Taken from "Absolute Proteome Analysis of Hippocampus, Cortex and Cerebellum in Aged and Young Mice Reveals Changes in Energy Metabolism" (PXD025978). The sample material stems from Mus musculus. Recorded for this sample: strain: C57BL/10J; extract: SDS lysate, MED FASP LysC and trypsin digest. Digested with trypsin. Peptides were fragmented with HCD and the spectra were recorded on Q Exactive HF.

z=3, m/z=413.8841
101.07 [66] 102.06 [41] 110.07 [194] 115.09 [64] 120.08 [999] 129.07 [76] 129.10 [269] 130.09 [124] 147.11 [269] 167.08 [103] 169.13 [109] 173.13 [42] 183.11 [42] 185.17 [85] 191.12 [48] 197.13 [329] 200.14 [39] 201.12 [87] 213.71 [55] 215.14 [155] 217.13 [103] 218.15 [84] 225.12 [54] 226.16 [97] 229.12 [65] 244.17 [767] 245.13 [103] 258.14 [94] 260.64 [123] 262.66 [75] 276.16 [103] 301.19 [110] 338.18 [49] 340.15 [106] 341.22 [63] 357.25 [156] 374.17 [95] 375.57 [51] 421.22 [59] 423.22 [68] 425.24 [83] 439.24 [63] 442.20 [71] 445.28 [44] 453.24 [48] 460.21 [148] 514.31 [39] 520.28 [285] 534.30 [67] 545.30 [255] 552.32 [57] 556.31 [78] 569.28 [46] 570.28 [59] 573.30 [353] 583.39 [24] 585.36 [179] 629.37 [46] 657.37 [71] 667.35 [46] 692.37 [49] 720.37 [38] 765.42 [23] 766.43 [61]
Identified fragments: y1 at 147.11; y2 at 276.16; y3 at 423.22; y4 at 520.28; y4++ at 260.64; y5 at 667.35; b4 at 460.21; b5 at 573.30; b6 at 720.37; y1-H2O at 129.10; y1-NH3 at 130.09; y2-H2O at 258.14; b4-H2O at 442.20; a5 at 545.30; a6 at 692.37; internal PFE at 374.17; imm(E) at 102.06; imm(F) at 120.08
Possible identities:
1. RDTSLFPFEK (0.99)
Modifications: none
Chemical formula: C57H86N14O17
Mass error: +0.8 ppm
Intensity explained: 44%
Bonds covered: 6 of 9
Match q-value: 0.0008
From protein: Large ribosomal subunit protein mL40 (Mrpl40, Q9Z2Q5)
Location: 164-173
Observed mass: 1238.630 Da